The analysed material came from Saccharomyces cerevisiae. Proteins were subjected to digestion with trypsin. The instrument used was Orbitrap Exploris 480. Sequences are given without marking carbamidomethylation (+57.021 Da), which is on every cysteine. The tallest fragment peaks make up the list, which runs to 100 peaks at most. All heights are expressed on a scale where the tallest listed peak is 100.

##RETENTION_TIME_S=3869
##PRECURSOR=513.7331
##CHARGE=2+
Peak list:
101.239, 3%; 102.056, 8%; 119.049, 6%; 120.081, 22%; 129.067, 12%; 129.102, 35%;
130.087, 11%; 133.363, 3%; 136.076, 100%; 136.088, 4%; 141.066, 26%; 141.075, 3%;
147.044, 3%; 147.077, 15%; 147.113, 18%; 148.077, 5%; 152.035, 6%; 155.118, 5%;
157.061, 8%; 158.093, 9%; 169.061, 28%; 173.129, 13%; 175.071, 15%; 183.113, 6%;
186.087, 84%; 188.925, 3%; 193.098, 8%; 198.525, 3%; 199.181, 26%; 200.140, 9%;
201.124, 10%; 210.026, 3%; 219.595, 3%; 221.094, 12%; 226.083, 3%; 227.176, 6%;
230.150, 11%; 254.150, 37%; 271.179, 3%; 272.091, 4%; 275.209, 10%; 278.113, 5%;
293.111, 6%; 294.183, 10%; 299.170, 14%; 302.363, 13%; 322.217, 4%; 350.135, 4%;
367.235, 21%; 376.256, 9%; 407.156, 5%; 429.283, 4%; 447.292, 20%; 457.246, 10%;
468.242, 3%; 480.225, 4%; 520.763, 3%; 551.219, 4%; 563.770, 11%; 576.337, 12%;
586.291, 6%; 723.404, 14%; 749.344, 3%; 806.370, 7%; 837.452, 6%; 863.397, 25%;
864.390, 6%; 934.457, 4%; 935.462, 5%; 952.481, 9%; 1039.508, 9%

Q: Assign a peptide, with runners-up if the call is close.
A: YGGYEYFK
Estimated confidence: secure

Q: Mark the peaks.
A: 102.056 (immonium E); 120.081 (immonium F); 129.102 (y1-H2O); 130.087 (y1-NH3); 136.076 (immonium Y); 147.113 (y1); 193.098 (a2); 221.094 (b2); 278.113 (b3); 294.183 (y2); 350.135 (internal GYE); 407.156 (internal GGYE); 457.246 (y3); 586.291 (y4); 749.344 (y5); 806.370 (y6); 863.397 (y7)

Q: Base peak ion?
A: That's immonium Y at m/z 136.076, in other words the immonium ion of tyrosine.

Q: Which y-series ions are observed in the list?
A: y1, y2, y3, y4, y5, y6 and y7.